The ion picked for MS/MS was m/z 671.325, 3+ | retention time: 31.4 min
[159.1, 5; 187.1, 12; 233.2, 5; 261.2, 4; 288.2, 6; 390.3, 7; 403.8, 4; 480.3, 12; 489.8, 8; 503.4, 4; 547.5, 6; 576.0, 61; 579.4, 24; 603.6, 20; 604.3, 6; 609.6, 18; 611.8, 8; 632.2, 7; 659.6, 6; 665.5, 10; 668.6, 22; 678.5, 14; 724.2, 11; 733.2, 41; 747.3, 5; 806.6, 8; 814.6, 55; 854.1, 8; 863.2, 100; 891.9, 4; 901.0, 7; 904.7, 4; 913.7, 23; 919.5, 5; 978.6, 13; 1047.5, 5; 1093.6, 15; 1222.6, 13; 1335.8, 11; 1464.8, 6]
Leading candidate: GETPYELEDGDKVVFSAR
Probability: 99%
Not ruled out: none in contention
Modifications: none; Formula: C88H134N22O32; Calculated mass: 2010.9535 Da; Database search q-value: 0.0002; Observed mass: 2010.953 Da
Explained peaks: [(159.1, "a2"), (187.1, "b2"), (288.2, "b3"), (403.8, "y7^2"), (480.3, "y4"), (489.8, "y9^2"), (547.5, "y10^2"), (576.0, "y15^3"), (579.4, "y5"), (609.6, "y16^3"), (611.8, "y11^2"), (665.5, "precursor-18^3"), (668.6, "y12^2"), (678.5, "y6"), (724.2, "y13-18^2"), (733.2, "y13^2"), (806.6, "y7"), (814.6, "y14^2"), (854.1, "y15-18^2"), (863.2, "y15^2"), (913.7, "y16^2"), (978.6, "y9"), (1093.6, "y10"), (1222.6, "y11"), (1335.8, "y12"), (1464.8, "y13")]

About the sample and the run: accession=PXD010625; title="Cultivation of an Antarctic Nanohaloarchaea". Sample details: run type: fraction series; organism: Candidatus Nanohaloarchaeum antarcticus with Halorubrum lacusprofundi (enrichment co-culture); material: cells (whole cell protein extract); extract: SDS-PAGE gel slice, in-gel trypsin digest; fraction: gel slice 52-95 kDa. The enzyme used for digestion was trypsin. Analysis was carried out on Orbitrap Fusion Lumos. Fragments were measured at unit resolution, so match them within 0.5 m/z.